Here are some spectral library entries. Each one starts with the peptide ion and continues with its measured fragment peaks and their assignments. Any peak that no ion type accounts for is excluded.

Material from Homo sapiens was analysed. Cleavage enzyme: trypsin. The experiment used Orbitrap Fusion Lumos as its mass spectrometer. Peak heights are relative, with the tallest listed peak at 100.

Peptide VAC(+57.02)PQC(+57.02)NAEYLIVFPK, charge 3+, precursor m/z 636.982
BEGIN PEAKS
  226.154	11 y2-H2O
  244.165	100 y2
  326.241	16 int. LIV
  331.143	42 b3
  386.149	31 int. C(+57.02)PQ
  391.234	62 y3
  490.304	44 y4
  500.189	18 int. PQC(+57.02)N
  556.256	19 b5
  603.388	56 y5
  716.468	48 y6
  732.371	79 y12-H2O++
  879.528	34 y7
  1008.578	30 y8
  1030.404	37 b9
END PEAKS
ID confidence: confident